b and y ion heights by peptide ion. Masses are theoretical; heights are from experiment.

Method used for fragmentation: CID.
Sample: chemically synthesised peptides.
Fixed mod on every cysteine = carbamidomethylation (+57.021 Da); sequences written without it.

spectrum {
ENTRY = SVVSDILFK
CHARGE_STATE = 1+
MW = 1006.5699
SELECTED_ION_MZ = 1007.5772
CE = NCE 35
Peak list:
286.1761 = 2 [b3+]
294.1812 = 6 [y2+]
373.2082 = 4 [b4+]
407.2653 = 67 [y3+]
488.2351 = 37 [b5+]
520.3494 = 100 [y4+]
601.3192 = 75 [b6+]
635.3763 = 31 [y5+]
714.4033 = 73 [b7+]
722.4083 = 84 [y6+]
821.4767 = 67 [y7+]
861.4716 = 41 [b8+]
}

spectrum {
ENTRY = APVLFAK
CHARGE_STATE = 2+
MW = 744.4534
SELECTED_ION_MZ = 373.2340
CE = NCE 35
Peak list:
147.1128 = 2 [y1+]
169.0972 = 11 [b2+]
218.1499 = 2 [y2+]
239.6548 = 1 [y4++]
268.1656 = 6 [b3+]
289.1891 = 5 [y5++]
337.7154 = 100 [y6++]
365.2183 = 14 [y3+]
381.2496 = 1 [b4+]
478.3024 = 16 [y4+]
528.3181 = 1 [b5+]
577.3708 = 39 [y5+]
599.3552 = 2 [b6+]
674.4236 = 7 [y6+]
}

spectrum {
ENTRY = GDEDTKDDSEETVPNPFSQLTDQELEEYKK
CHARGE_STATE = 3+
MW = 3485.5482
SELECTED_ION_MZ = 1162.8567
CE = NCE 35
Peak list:
438.2711 = 2 [y3+]
518.1729 = 2 [b5+]
567.3137 = 3 [y4+]
611.2231 = 2 [b11++]
646.2679 = 2 [b6+]
696.3563 = 4 [y5+]
698.3538 = 3 [y11++]
761.2948 = 2 [b7+]
762.3831 = 1 [y12++]
805.8990 = 2 [y13++]
809.4404 = 3 [y6+]
816.8290 = 2 [b15++]
865.3554 = 1 [b16++]
876.3218 = 5 [b8+]
927.9597 = 20 [y15++]
938.4829 = 3 [y7+]
963.3538 = 3 [b9+]
982.4056 = 2 [b18++]
984.9811 = 3 [y16++]
1033.5074 = 100 [y17++]
1046.4349 = 2 [b19++]
1066.5415 = 10 [y8+]
1083.0416 = 8 [y18++]
1092.3964 = 5 [b10+]
1102.9769 = 2 [b20++]
1133.5656 = 8 [y19++]
1153.5007 = 5 [b21++]
1181.5685 = 5 [y9+]
1198.0868 = 2 [y20++]
1211.0143 = 2 [b22++]
1221.4390 = 4 [b11+]
1262.6082 = 2 [y21++]
1275.0436 = 1 [b23++]
1282.6161 = 12 [y10+]
1306.1241 = 11 [y22++]
1322.4867 = 6 [b12+]
1363.6376 = 5 [y23++]
1395.7002 = 4 [y11+]
1421.1511 = 5 [y24++]
1421.5551 = 40 [b13+]
1460.6282 = 1 [b26++]
1485.1986 = 1 [y25++]
1518.6078 = 1 [b14+]
1523.7588 = 3 [y12+]
1525.1494 = 2 [b27++]
1535.7224 = 3 [y26++]
1610.7908 = 5 [y13+]
1632.6508 = 5 [b15+]
1670.7286 = 2 [b29++]
1757.8593 = 1 [y14+]
1854.9120 = 3 [y15+]
}

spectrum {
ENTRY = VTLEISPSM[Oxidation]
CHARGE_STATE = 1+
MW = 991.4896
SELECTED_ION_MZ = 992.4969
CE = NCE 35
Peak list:
350.1380 = 100 [y3+]
437.1701 = 94 [y4+]
443.2500 = 3 [b4+]
550.2542 = 22 [y5+]
556.3341 = 13 [b5+]
643.3661 = 30 [b6+]
679.2967 = 13 [y6+]
740.4189 = 4 [b7+]
792.3808 = 24 [y7+]
827.4509 = 25 [b8+]
893.4285 = 5 [y8+]
}

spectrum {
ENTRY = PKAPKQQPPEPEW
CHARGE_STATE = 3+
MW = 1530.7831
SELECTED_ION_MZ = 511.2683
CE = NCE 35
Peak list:
205.0972 = 13 [y1+]
226.1550 = 1 [b2+]
389.7321 = 5 [b7++]
431.1925 = 17 [y3+]
551.3062 = 40 [b10++]
599.8326 = 3 [b11++]
664.3539 = 100 [b12++]
754.3406 = 3 [y6+]
}

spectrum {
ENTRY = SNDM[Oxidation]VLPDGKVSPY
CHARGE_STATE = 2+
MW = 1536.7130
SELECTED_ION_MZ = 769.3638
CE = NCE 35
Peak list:
279.1339 = 20 [y2+]
317.1092 = 1 [b3+]
366.1660 = 9 [y3+]
464.1446 = 1 [b4+]
465.2344 = 1 [y4+]
563.2130 = 10 [b5+]
593.3293 = 2 [y5+]
611.3128 = 2 [y11++]
630.3005 = 3 [b12++]
650.3508 = 5 [y6+]
668.8263 = 3 [y12++]
676.2971 = 40 [b6+]
678.8268 = 5 [b13++]
725.8478 = 7 [y13++]
862.4305 = 100 [y8+]
888.3768 = 3 [b8+]
945.3982 = 2 [b9+]
975.5146 = 18 [y9+]
1073.4932 = 3 [b10+]
1074.5830 = 5 [y10+]
1172.5616 = 16 [b11+]
1259.5936 = 49 [b12+]
}

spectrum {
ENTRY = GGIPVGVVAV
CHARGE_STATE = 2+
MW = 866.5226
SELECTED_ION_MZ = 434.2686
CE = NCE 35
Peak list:
189.1234 = 8 [y2+]
228.1343 = 25 [b3+]
288.1918 = 44 [y3+]
325.1870 = 8 [b4+]
387.2602 = 6 [y4+]
424.2554 = 48 [b5+]
444.2816 = 26 [y5+]
481.2769 = 5 [b6+]
543.3501 = 7 [y6+]
580.3453 = 70 [b7+]
640.4028 = 100 [y7+]
679.4138 = 16 [b8+]
750.4509 = 19 [b9+]
}

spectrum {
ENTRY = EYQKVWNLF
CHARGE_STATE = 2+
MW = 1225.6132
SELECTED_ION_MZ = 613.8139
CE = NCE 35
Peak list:
275.1370 = 5 [b4++]
279.1703 = 22 [y2+]
293.1132 = 5 [b2+]
393.2133 = 68 [y3+]
421.1718 = 10 [b3+]
467.7609 = 10 [y7++]
474.7323 = 5 [b7++]
531.2744 = 100 [b8++]
549.2667 = 6 [b4+]
579.2925 = 61 [y4+]
648.3351 = 22 [b5+]
678.3610 = 8 [y5+]
806.4559 = 14 [y6+]
834.4145 = 30 [b6+]
934.5145 = 11 [y7+]
948.4574 = 13 [b7+]
1061.5415 = 17 [b8+]
}

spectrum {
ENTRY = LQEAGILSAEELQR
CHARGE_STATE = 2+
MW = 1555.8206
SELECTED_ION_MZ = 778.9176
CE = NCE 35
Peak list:
242.1499 = 6 [b2+]
303.1775 = 7 [y2+]
371.1925 = 10 [b3+]
416.2616 = 12 [y3+]
442.2296 = 8 [b4+]
499.2511 = 4 [b5+]
545.3042 = 25 [y4+]
612.3351 = 30 [b6+]
658.3463 = 7 [y12++]
674.3468 = 26 [y5+]
722.3755 = 3 [y13++]
725.4192 = 31 [b7+]
745.3839 = 39 [y6+]
812.4512 = 12 [b8+]
832.4159 = 95 [y7+]
883.4883 = 11 [b9+]
945.5000 = 100 [y8+]
1012.5309 = 12 [b10+]
1058.5841 = 12 [y9+]
1115.6055 = 34 [y10+]
1141.5735 = 11 [b11+]
1186.6426 = 21 [y11+]
1254.6576 = 8 [b12+]
1315.6852 = 28 [y12+]
1382.7162 = 8 [b13+]
}

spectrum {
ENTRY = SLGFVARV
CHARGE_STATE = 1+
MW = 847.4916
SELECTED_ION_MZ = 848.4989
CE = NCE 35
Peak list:
258.1448 = 8 [b3+]
274.1874 = 3 [y2+]
345.2245 = 6 [y3+]
405.2133 = 20 [b4+]
444.2929 = 7 [y4+]
504.2816 = 19 [b5+]
575.3188 = 7 [b6+]
591.3613 = 5 [y5+]
648.3828 = 12 [y6+]
731.4199 = 100 [b7+]
761.4669 = 5 [y7+]
}